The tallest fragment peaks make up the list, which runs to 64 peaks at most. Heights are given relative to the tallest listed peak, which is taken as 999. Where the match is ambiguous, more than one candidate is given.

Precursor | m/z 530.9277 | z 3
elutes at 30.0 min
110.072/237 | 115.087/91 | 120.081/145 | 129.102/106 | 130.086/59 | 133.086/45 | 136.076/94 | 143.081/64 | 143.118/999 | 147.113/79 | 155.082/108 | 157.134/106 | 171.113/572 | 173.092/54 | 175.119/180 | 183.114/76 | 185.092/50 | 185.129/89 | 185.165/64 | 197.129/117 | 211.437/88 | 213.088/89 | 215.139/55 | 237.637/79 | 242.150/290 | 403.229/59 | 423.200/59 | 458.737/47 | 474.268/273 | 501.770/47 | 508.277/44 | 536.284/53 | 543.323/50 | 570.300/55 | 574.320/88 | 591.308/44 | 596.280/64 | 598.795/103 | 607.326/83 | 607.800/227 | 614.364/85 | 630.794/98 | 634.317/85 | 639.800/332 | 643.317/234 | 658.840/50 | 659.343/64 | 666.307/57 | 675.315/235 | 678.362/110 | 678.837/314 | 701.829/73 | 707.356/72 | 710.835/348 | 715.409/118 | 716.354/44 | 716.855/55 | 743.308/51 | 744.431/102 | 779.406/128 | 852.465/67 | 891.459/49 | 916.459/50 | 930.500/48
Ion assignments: 175.119 is y1, 423.200 is y3, 536.284 is y4, 607.326 is y5, 678.362 is y6, 779.406 is y7, 916.459 is y8, 458.737 is y8^2+, 596.280 is y10^2+, 639.800 is y11^2+, 710.835 is y13^2+, 171.113 is b2, 242.150 is b3, 675.315 is b7, 543.323 is y5-CH4SO, 614.364 is y6-CH4SO, 715.409 is y7-CH4SO, 852.465 is y8-CH4SO, 607.800 is y11-CH4SO^2+, 630.794 is y11-H2O^2+, 666.307 is y12-H2O^2+, 678.837 is y13-CH4SO^2+, 701.829 is y13-H2O^2+, 143.118 is a2, 115.087 is internal AA-CO, 143.081 is internal AA, 155.082 is internal TA-H2O, 157.134 is internal LA-CO, 173.092 is internal TA, 185.129 is internal LA, 197.129 is internal LT-H2O, 215.139 is internal LT, 110.072 is imm(H)
Possible peptides:
* GLAASGW(+31.99)HTAALTM(+15.99)R, probability 85%
Molecular formula: C67H107N21O22S; Calculated mass: 1589.7620 Da; Explained intensity: 69%; Observed mass: 1589.761 Da; Order taken from the database: G1-L2, G6-W7, T13-M14

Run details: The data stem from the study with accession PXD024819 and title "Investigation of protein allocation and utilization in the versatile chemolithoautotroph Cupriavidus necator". Species: Cupriavidus necator H16. Recorded for this sample: strain: H16 (DSM 428); genome: GCA_000009285.2; material: whole cells; setting: chemostat steady state; medium: minimal medium, ammonium limitation (fructose carbon source); dilution rate: 0.25 per hour. Proteins were proteolysed with trypsin. Fragmentation: HCD; instrument: Q Exactive HF.